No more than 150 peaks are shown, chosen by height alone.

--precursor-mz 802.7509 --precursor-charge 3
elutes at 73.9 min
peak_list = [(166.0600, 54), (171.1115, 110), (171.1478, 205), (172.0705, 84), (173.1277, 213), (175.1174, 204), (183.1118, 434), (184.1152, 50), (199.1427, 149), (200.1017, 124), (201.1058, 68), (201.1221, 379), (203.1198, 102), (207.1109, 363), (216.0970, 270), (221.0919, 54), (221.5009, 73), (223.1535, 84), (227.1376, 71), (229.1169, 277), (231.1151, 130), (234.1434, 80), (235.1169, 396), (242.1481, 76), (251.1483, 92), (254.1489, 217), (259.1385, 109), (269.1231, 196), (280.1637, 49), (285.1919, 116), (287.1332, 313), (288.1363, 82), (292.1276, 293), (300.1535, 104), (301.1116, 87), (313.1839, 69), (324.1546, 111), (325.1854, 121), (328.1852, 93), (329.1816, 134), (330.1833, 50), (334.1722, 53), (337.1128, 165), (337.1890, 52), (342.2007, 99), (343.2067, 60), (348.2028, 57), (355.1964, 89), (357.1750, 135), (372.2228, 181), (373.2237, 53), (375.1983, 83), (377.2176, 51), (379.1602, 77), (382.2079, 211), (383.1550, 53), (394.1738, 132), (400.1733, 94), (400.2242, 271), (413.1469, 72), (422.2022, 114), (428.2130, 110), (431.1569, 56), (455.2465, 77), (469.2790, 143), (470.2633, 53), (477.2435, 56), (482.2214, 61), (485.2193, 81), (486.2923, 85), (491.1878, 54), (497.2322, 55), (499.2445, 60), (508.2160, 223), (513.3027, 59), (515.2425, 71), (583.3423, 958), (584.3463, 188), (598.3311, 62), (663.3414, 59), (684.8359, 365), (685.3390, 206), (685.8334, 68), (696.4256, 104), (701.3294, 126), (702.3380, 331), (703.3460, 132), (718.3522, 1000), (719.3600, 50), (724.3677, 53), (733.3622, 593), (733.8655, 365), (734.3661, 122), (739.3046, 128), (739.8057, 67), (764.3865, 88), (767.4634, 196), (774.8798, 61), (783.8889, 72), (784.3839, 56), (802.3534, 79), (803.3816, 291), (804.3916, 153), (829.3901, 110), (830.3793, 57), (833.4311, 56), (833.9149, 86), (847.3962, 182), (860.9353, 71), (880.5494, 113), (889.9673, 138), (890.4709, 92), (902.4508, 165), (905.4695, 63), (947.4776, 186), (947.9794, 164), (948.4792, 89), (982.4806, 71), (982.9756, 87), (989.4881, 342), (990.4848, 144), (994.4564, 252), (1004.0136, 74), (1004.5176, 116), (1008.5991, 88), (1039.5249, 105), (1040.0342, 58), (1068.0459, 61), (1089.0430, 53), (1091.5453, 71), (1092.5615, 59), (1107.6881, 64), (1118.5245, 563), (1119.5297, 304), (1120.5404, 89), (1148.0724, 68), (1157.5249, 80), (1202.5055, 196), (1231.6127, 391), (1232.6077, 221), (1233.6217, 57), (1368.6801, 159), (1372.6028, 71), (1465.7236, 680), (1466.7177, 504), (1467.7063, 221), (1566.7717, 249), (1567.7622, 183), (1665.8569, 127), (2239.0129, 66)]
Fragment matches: 175.1174 = y1+; 375.1983 = y3+; 702.3380 = y6+; 902.4508 = y8+; 989.4881 = y9+; 1118.5245 = y10+; 1231.6127 = y11+; 1368.6801 = y12+; 684.8359 = y12++; 1465.7236 = y13+; 733.3622 = y13++; 1566.7717 = y14+; 783.8889 = y14++; 1665.8569 = y15+; 833.4311 = y15++; 889.9673 = y16++; 947.4776 = y17++; 1004.0136 = y18++; 1039.5249 = y19++; 1068.0459 = y20++; 201.1221 = b2+; 329.1816 = b4+; 400.2242 = b5+; 513.3027 = b6+; 287.1332 = y2-NH3+; 724.3677 = y13-H2O++; 774.8798 = y14-H2O++; 183.1118 = b2-H2O+; 254.1489 = b3-H2O+; 382.2079 = b5-H2O+; 173.1277 = a2+; 372.2228 = a5+; 200.1017 = int. AGA; 216.0970 = int. SAG; 223.1535 = int. HI-CO; 229.1169 = int. ID; 235.1169 = int. PH; 242.1481 = int. GAI; 251.1483 = int. HI; 300.1535 = int. AID; 313.1839 = int. AGAI; 328.1852 = int. DIV; 342.2007 = int. IDI; 348.2028 = int. PHI; 357.1750 = int. GAID; 477.2435 = int. PHIE; 663.3414 = int. PHIESV; 184.1152 = b2-H2O+ isotope; 288.1363 = y2-NH3+ isotope; 330.1833 = b4+ isotope; 373.2237 = a5+ isotope; 685.3390 = y12++ isotope; 703.3460 = y6+ isotope; 733.8655 = y13++ isotope; 734.3661 = y13++ 2nd isotope; 784.3839 = y14++ isotope; 890.4709 = y16++ isotope; 947.9794 = y17++ isotope; 948.4792 = y17++ 2nd isotope; 990.4848 = y9+ isotope; 1004.5176 = y18++ isotope; 1040.0342 = y19++ isotope; 1119.5297 = y10+ isotope; 1120.5404 = y10+ 2nd isotope; 1232.6077 = y11+ isotope; 1233.6217 = y11+ 2nd isotope; 1466.7177 = y13+ isotope; 1567.7622 = y14+ isotope
Assignment: LSAGAIDIVTPHIESVTPTEAER
Probability: 0.99
Molecular formula: C104H172N28O37 | Theoretical neutral mass: 2405.2438 Da | Mass error: -5.4 ppm | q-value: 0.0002 | Taxon: Nitrospira moscoviensis | Precursor neutral mass: 2405.231 Da | Residues whose order the peaks leave open: L1-S2, V16-T17, P18-E20, A21-E22

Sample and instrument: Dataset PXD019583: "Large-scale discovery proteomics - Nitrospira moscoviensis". Species: Nitrospira moscoviensis. Recorded for this sample: run type: fraction series; strain: M-1; genome: NZ_CP011801.1; material: cells; medium: NOB mineral salts medium with nitrite; setting: membrane bioreactor, steady state; extract: soluble protein fraction, high pH reversed-phase fractionated; fraction: high pH fraction 5. The protease used was trypsin. The data come from Q Exactive.